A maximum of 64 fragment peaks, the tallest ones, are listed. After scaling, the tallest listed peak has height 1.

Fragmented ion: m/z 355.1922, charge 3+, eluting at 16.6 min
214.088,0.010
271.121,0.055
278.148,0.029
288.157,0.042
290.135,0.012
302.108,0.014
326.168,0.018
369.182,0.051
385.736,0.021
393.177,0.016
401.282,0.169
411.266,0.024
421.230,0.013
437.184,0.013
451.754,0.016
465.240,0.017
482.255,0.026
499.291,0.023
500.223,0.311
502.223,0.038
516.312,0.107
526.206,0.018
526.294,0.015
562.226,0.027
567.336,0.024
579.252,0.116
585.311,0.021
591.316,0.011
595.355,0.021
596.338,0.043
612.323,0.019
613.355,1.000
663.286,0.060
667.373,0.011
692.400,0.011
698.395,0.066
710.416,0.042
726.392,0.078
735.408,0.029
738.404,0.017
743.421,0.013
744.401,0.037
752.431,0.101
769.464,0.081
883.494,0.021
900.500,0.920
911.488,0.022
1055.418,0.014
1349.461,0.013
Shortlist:
  YMRPDLIR | firm, 99%
Modifications: none
Molecular formula: C47H78N14O12S
Share of listed intensity explained: 75%
Observed mass: 1062.555 Da
Cleavage: one end was not made by the enzyme
Annotation: 401.28 y(3), 516.31 y(4), 613.36 y(5), 769.46 y(6), 900.50 y(7), 663.29 b(5), 499.29 y(4)-NH3, 595.36 y(5)-H2O, 596.34 y(5)-NH3, 752.43 y(6)-NH3, 883.49 y(7)-NH3, 326.17 PDL internal, 369.18 RPD internal, 500.22 MRPD internal

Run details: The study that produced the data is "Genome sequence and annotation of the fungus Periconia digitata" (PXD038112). The sample was taken from Periconia digitata. Conditions of this sample: strain: Y3 (CNCM I-4278); material: mycelium. Protease used: trypsin. The data come from timsTOF Pro.